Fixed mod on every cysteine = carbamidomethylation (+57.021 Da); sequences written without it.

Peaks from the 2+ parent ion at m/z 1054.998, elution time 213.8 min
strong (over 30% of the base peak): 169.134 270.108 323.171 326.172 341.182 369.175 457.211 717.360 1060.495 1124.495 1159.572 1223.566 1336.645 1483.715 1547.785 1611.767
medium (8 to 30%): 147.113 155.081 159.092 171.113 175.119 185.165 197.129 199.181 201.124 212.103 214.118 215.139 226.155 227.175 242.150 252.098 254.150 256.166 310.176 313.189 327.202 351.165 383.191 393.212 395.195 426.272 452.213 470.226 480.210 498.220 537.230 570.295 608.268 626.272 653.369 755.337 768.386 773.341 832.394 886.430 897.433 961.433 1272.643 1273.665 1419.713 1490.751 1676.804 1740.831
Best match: N[+0.9840]GPVEGAFIVYEDFLM[+15.9949]YK
Estimated confidence: 99%
Elemental formula: C99H141N19O30S
Calculated monoisotopic mass: 2107.9812 Da
Explained intensity: 77%
Backbone bonds with an ion: 14 of 17
Source protein: Cathepsin B (CTSB, A0A674H9J9)
Protein positions: 332-349
Taxon: Taeniopygia guttata
Observed mass: 2107.981 Da
Order not fixed by the main ion series: N1-P3, G6-A7
Peak assignments: 147.113 y1, 155.081 int(GP), 169.134 int(PV-CO), 197.129 int(PV), 252.098 b3-H2O, 254.150 int(GPV), 270.108 b3, 310.176 y2, 326.172 int(PVE), 341.182 a4, 351.165 b4-H2O, 369.175 b4, 383.191 int(GPVE), 393.212 y3-CH4SO, 457.211 y3, 470.226 a5, 480.210 b5-H2O, 498.220 b5, 537.230 b6-H2O, 570.295 y4, 608.268 b7-H2O, 626.272 b7, 653.369 y5-CH4SO, 717.360 y5, 755.337 b8-H2O, 773.341 b8, 832.394 y6, 886.430 b9, 897.433 y7-CH4SO, 961.433 y7, 1060.495 y8-CH4SO, 1124.495 y8, 1159.572 y9-CH4SO, 1223.566 y9, 1272.643 y10-CH4SO, 1336.645 y10, 1419.713 y11-CH4SO, 1483.715 y11, 1490.751 y12-CH4SO, 1547.785 y13-CH4SO, 1611.767 y13, 1740.831 y14

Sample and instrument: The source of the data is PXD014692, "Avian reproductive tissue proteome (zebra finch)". Sampled organism(s): Taeniopygia guttata. Gonads dounced in RIPA buffer, 150 µg protein run on NuPAGE gel, 4 molecular-weight fractions per sample, in-gel trypsin digestion, StageTip desalting; EASY-nLC 1200 C18 215-min gradient, Q Exactive HF Top20 DDA, MaxQuant LFQ. Sample details: run type: fraction series; extract: RIPA buffer protein extract, SDS-PAGE in-gel tryptic digest. The sample was digested using trypsin. Dissociation method: HCD.